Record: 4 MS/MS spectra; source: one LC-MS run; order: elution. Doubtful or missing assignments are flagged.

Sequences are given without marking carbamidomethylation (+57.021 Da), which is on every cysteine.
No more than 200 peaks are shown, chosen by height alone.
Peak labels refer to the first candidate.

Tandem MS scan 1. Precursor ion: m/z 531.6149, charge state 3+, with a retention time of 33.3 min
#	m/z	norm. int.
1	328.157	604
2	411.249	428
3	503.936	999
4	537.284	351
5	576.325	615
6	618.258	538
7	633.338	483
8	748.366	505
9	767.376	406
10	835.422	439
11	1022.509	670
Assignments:
  411.249 y3+ +HVR
  576.325 y10++
  633.338 y11++ +N
  328.157 b3+ +NNV
  537.284 b5-H2O+
Possible peptides:
1. NNVNINVNNSVHVR - low, 60%

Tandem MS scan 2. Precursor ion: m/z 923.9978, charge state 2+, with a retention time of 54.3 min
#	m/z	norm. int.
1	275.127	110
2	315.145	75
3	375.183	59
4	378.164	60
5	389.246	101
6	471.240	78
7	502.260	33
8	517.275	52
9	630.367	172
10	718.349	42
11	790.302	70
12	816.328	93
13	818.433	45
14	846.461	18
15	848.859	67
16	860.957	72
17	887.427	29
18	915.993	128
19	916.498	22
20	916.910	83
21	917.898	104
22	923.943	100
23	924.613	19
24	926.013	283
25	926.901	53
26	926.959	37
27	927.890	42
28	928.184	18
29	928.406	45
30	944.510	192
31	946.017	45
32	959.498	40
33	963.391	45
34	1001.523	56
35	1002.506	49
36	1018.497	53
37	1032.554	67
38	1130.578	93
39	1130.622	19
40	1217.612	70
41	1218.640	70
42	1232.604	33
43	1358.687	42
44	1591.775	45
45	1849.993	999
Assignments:
  389.246 y3+ +LTR
  846.461 y8+
  1217.612 y11+ +WQG
  517.275 b4+
  630.367 b5+ +I
  944.510 b7+ +WQ
  1001.523 b8+ +G
  1130.578 b9+ +E
  916.498 a7+
Possible peptides:
1. KKEMIWQGEGIGTLTR - medium, 65%
2. KKEMIWQGEGLGTLTR - very low, 25%

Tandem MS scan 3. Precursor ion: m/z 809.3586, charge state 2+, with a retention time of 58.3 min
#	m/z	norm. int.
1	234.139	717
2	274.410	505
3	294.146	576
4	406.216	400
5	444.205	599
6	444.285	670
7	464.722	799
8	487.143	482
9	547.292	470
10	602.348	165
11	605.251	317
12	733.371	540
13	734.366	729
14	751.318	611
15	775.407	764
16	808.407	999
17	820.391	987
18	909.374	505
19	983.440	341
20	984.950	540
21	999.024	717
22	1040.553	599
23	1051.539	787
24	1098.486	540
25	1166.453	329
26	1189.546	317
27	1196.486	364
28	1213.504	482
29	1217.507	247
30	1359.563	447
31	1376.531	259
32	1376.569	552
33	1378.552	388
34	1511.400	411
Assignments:
  820.391 y7+
  983.440 y8+ +Y
  1098.486 y9+ +D
  1213.504 y10+ +D
  1376.569 y11+ +Y
  1196.486 y10-NH3+
  1359.563 y11-NH3+
  909.374 b7-H2O+
Possible peptides:
1. IQYDDYEGWVDSK - fairly high, 90%
Precursor mass error: +2.0 ppm

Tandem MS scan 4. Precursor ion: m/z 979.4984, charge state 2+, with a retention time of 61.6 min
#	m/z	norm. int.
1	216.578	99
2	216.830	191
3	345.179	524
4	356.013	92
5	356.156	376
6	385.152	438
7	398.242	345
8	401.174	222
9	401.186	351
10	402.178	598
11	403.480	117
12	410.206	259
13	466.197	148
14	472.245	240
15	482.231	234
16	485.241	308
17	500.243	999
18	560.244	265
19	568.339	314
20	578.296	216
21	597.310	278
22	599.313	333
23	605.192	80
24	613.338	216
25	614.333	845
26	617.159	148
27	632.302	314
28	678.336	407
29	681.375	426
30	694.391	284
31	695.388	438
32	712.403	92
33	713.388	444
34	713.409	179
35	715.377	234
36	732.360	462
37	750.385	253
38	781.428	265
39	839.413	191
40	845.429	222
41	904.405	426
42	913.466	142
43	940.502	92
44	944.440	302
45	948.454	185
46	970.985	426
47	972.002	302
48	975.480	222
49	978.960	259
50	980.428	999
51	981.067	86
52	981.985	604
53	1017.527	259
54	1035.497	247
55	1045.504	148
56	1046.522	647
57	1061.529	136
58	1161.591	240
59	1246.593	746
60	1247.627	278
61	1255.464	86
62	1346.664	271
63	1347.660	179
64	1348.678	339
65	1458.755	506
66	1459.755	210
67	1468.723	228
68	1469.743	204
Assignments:
  732.360 y6+
  845.429 y7+ +I
  1045.504 y9+ +AE
  1246.593 y11+ +SN
  1458.755 y13+ +IV
  401.174 b4+
  500.243 b5+ +V
  613.338 b6+ +I
  712.403 b7+ +V
  913.466 b9+ +SN
  482.231 b5-H2O+
  694.391 b7-H2O+
  781.428 b8-H2O+
  970.985 precursor-NH3++
  1459.755 y13+ isotope
Possible peptides:
1. NTNAVIVSNAEITSYYAK - fairly high, 90%
Precursor mass error: +1.5 ppm

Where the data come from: Material from Flavobacterium johnsoniae was analysed. Conditions of this sample: medium: CYE medium. Cleavage enzyme: trypsin. The mass spectrometer used for acquisition was timsTOF Pro.